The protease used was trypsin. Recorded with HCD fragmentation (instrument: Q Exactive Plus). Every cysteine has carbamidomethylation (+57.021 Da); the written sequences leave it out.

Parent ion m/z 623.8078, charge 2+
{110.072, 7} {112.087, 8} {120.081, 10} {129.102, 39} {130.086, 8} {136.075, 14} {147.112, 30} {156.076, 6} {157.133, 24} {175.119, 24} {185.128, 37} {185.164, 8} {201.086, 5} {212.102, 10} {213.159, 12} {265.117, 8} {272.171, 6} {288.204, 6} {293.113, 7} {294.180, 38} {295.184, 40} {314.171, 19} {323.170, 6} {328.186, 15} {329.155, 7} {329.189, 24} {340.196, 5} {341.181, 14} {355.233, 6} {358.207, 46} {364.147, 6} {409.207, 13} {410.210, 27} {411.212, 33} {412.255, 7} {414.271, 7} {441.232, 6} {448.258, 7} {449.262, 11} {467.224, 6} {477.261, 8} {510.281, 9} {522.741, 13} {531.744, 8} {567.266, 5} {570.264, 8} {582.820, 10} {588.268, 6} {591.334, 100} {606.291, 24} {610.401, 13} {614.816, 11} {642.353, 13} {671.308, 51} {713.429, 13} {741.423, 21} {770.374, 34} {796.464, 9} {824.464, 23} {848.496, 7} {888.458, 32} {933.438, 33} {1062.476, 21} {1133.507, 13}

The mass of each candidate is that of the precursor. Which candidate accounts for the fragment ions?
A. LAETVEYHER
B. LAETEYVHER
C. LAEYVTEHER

The answer is LAEYVTEHER, option C. b and y ions matched: 9 for A, 9 for B and 12 for C.

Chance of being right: 99%
Fragment matches: y1 (175.119) | y4 (570.264) | y5 (671.308) | y6 (770.374) | y7 (933.438) | y7(2+) (467.224) | y8 (1062.476) | y8(2+) (531.744) | y9 (1133.507) | y9(2+) (567.266) | b2 (185.128) | b3 (314.171) | y8-18(2+) (522.741) | a2 (157.133) | int(AEY) (364.147) | Imm-H (110.072) | Imm-R-17 (112.087) | Imm-Y (136.075)